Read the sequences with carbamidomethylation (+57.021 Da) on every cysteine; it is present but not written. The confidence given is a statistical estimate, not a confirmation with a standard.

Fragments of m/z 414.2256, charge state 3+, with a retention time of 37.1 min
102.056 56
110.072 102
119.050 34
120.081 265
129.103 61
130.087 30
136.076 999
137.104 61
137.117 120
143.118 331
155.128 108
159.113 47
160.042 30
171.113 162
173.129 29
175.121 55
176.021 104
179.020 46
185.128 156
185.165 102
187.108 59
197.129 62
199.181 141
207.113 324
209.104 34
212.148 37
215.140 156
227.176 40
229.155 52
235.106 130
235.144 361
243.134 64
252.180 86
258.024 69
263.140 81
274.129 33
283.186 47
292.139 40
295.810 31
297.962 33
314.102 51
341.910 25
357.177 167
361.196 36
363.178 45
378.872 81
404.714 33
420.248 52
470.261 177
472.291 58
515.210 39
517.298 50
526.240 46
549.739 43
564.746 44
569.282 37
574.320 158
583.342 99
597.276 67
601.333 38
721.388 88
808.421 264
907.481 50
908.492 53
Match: VAYVSFGPHAGK(+8.01), probability 0.99
Modifications: a heavy SILAC label on K12
Molecular formula: C52[13C]6H85N13[15N]2O15
Mass error: +4.7 ppm
Intensity explained: 62%
Cleavages seen: 10 of 11
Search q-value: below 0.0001
Protein: Large ribosomal subunit protein eL14 (RPL14, P50914)
Location: 12-23
Observed mass: 1239.655 Da
Residues the ladder does not order: V1-A2
Peak annotations:
- y1+, 155.128
- y2+, 212.148
- y3+, 283.186
- y4+, 420.248
- y5+, 517.298
- y6+, 574.320
- y7+, 721.388
- y7++, 361.196
- y8+, 808.421
- y8++, 404.714
- y9+, 907.481
- b2+, 171.113
- y1-H2O+, 137.117
- a2+, 143.118
- internal VS-CO, 159.113
- internal VS, 187.108
- internal AY-CO, 207.113
- internal HA, 209.104
- internal AY, 235.106
- internal YV-CO, 235.144
- internal YV, 263.140
- internal GPH, 292.139
- internal GPHA, 363.178
- Imm-H, 110.072
- Imm-F, 120.081
- Imm-Y, 136.076
- y9+ iso1, 908.492

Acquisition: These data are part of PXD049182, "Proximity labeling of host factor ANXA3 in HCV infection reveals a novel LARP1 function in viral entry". Conditions of this sample: organism: Homo sapiens; hepatitis C virus; strain: Huh7.5; material: cell lysate streptavidin pull-down; extract: biotinylated proteins, streptavidin enrichment, in-gel trypsin digest. Peptides were generated by digestion with trypsin. Spectra were acquired by HCD fragmentation; the instrument was Q Exactive.